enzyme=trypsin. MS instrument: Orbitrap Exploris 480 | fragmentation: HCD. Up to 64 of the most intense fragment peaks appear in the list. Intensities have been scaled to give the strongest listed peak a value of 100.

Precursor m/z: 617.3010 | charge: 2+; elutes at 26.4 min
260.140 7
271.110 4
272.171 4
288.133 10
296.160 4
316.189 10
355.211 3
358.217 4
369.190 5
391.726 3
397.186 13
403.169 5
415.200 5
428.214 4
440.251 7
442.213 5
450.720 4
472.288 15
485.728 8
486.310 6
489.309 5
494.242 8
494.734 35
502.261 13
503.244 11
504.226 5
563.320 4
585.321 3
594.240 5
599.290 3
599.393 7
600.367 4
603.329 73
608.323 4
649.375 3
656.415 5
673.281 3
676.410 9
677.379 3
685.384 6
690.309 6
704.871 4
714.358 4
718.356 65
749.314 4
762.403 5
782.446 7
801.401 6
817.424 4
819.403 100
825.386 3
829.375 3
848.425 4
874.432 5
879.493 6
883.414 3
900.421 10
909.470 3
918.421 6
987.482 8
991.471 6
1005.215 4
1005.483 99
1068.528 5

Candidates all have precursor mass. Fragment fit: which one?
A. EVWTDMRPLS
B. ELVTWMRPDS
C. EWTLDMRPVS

A, i.e. EVWTDMRPLS.

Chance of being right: 99%
Fragment assignments: {"internal WT-CO": 260.140, "internal WT": 288.133, "y3": 316.189, "b3-H2O": 397.186, "b3": 415.200, "y4": 472.288, "y8-H2O 2+": 494.242, "y8-NH3 2+": 494.734, "y8 2+": 503.244, "internal TDMR": 504.226, "y5-H2O": 585.321, "y5": 603.329, "y6": 718.356, "y7": 819.403, "b7": 918.421, "y8-H2O": 987.482, "y8": 1005.483}